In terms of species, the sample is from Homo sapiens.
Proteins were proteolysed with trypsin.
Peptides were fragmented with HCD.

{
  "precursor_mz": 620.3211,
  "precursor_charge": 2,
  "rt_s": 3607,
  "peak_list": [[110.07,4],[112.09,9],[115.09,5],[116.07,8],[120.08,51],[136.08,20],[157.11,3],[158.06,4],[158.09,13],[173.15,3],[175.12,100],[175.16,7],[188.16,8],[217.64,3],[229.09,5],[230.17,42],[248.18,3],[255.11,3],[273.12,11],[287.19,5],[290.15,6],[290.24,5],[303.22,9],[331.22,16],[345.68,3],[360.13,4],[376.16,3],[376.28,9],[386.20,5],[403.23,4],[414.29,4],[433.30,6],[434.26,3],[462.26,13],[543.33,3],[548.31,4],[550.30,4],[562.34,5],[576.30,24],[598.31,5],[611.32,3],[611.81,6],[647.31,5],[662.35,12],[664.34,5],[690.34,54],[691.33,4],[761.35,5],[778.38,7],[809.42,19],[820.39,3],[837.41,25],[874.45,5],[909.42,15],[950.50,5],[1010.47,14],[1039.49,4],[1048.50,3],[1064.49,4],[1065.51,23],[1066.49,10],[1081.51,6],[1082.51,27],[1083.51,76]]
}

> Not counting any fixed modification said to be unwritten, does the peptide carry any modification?
Yes. Mods: a TMT 6/10/11-plex tag on the N-terminus.

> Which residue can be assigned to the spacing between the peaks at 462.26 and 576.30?
They sit 114.04 apart, and that matches asparagine (N) (residue mass 114.04).

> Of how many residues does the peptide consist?
8 residues long.

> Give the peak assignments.
ion	m/z
y1	175.12
y2	290.15
y3	403.23
y4	550.30
y5	664.34
y6	778.38
y7	909.42
b1	331.22
b2	462.26
b3	576.30
b4	690.34
b5	837.41
b6	950.50
b7	1065.51
y1-H2O	157.11
y1-NH3	158.09
y2-NH3	273.12
y3-NH3	386.20
y5-NH3	647.31
y6-NH3	761.35
b5-NH3	820.39
b7-NH3	1048.50
a1	303.22
a2	434.26
a3	548.31
a4	662.35
a5	809.42
parent-H2O(2+)	611.32
parent-NH3(2+)	611.81
int NN	229.09
int MNN	360.13
int NNF	376.16
R-NH3 immonium	112.09
F immonium	120.08
tag ion	230.17

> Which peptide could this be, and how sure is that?
[TMT6plex]-TMNNFLDR [99%]

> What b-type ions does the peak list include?
b1, b2, b3, b4, b5, b6 and b7.

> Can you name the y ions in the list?
y1, y2, y3, y4, y5, y6 and y7.